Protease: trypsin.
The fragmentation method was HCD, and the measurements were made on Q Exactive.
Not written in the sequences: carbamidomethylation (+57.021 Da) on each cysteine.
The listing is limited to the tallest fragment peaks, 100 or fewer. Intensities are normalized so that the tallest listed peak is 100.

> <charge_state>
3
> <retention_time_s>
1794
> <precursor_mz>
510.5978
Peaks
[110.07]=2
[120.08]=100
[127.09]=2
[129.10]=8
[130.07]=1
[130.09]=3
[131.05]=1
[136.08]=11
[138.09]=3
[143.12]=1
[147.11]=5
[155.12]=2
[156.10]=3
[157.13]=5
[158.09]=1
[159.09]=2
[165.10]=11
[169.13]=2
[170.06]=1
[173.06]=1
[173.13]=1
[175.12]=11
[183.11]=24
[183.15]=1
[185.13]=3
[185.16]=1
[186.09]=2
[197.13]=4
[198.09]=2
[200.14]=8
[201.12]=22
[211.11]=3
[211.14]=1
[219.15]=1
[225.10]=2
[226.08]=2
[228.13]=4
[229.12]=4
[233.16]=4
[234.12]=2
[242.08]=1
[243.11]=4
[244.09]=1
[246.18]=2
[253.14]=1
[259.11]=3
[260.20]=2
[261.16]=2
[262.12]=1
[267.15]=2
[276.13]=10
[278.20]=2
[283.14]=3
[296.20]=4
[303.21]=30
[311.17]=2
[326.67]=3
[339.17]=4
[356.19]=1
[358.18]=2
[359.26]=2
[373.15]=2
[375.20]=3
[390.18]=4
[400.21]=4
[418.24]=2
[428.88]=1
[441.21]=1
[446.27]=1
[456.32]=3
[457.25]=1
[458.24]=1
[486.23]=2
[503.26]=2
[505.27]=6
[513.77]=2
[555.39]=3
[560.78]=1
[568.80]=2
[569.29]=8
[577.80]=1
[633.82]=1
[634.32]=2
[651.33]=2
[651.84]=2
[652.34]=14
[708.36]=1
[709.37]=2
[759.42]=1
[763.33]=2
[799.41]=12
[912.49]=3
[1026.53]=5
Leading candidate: EVFQNLFFSDKR
Assignment confidence: confident
Modified residues: none
Molecular formula: C71H104N18O20
Calculated mass: 1528.7674 Da
Matched intensity: 63%
Bond coverage: 10 of 11
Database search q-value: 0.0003
Measured neutral mass: 1528.772 Da
Residues the ladder does not order: E1-V2
Annotation:
m/z 120.08: immonium F
m/z 158.09: y1-NH3
m/z 175.12: y1
m/z 200.14: NL-CO internal
m/z 201.12: a2
m/z 211.11: b2-H2O
m/z 228.13: NL internal
m/z 229.12: b2
m/z 233.16: LF-CO internal
m/z 243.11: QN internal
m/z 253.14: y4(2+)
m/z 261.16: LF internal
m/z 276.13: FQ internal
m/z 303.21: y2
m/z 326.67: y5(2+)
m/z 356.19: QNL internal
m/z 358.18: b3-H2O
m/z 375.20: VFQ internal
m/z 390.18: FQN internal
m/z 400.21: y6(2+)
m/z 418.24: y3
m/z 486.23: b4-H2O
m/z 503.26: FQNL internal
m/z 505.27: y4
m/z 513.77: y8(2+)
m/z 568.80: y9-H2O(2+)
m/z 569.29: y9-NH3(2+)
m/z 577.80: y9(2+)
m/z 651.33: y10(2+)
m/z 651.84: y10(2+) M+1
m/z 652.34: y5
m/z 799.41: y6
m/z 912.49: y7
m/z 1026.53: y8
Probably co-isolated: DGAFKDEIVPVVIK (3+, m/z 510.63): y1 147.11, b2 173.06, b3 244.09, y2 260.20, y3 359.26, y5 555.39, b7 763.33